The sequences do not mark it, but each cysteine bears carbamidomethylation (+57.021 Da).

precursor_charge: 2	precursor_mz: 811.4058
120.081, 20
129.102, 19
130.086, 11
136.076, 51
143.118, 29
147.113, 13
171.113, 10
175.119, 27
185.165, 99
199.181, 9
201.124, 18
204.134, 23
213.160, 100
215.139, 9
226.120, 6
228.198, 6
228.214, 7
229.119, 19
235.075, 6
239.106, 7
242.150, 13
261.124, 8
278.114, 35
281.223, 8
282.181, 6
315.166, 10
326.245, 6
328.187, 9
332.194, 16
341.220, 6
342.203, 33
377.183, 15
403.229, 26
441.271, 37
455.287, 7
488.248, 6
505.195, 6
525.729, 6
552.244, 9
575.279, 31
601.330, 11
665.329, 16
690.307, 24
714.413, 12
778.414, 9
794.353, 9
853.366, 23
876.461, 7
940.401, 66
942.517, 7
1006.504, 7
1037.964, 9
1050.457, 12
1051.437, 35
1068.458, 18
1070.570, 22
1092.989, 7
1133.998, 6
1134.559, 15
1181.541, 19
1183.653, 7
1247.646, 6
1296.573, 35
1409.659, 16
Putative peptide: VLLDLQSYDGDAQGK (99%)
Calculated mass: 1620.7995 Da | Error: -1.5 ppm | Explained intensity: 67% | Bonds covered: 12 of 14 | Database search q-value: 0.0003 | Protein: Spermine synthase (SMS, P52788) | Organism: Homo sapiens | Precursor neutral mass: 1620.797 Da | Cleavage: one end was not made by the enzyme
Annotation: b2 at 213.160, a2 at 185.165, y9 at 940.401, immonium Y at 136.076, b4 at 441.271, y12 at 1296.573, y10-NH3 at 1051.437, internal LLD at 342.203, y6 at 575.279, y4 at 403.229, y7 at 690.307, y2 at 204.134, y8 at 853.366, internal LD at 229.119, y11 at 1181.541, y1-H2O at 129.102, y10 at 1068.458, internal LD-CO at 201.124, y13 at 1409.659, y3 at 332.194, internal LQ at 242.150, y1 at 147.113, y10-H2O at 1050.457, y1-NH3 at 130.086, y3-NH3 at 315.166, internal LLDL at 455.287, b3 at 326.245, y10-H2O 2+ at 525.729

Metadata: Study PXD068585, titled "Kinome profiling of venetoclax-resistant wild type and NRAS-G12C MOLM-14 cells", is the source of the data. Species of origin: Homo sapiens. Conditions of this sample: strain: MOLM-14; material: cells; genotype: NRAS G12C; extract: multiplexed kinase inhibitor bead enrichment. Digestion of the proteins employed trypsin. How were the spectra acquired? On Q Exactive HF, using HCD.